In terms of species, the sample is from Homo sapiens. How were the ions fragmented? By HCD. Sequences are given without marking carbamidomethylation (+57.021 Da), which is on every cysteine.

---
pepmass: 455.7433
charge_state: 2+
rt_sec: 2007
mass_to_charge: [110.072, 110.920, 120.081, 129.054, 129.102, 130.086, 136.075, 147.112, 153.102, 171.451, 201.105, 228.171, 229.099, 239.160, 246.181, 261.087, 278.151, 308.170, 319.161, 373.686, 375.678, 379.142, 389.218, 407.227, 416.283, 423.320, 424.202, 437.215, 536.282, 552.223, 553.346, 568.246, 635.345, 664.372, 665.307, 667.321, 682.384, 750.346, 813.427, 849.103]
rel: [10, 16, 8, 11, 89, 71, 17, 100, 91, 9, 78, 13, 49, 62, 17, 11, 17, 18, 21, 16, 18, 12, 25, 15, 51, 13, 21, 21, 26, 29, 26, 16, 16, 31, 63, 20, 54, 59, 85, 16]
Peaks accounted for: 110.072 imm H; 129.102 y_1-18; 130.086 y_1-17; 147.112 y_1; 201.105 a_2; 228.171 y_2-18; 229.099 b_2; 246.181 y_2; 261.087 int(ME); 308.170 int(HGI); 373.686 b_7-18^2; 416.283 y_4; 437.215 int(EHGI); 552.223 b_5; 553.346 y_5; 664.372 y_6-18; 665.307 b_6; 682.384 y_6; 813.427 y_7
Candidates: {"PMEHGIVK": "very high, 99%"}
Calculated mass: 909.4742 Da | Mass error: -2.4 ppm | Share of listed intensity explained: 62% | Source protein: Alpha-centractin (ACTR1A, P61163) | Location: 74-81 | Taxon: Homo sapiens | Neutral mass: 909.472 Da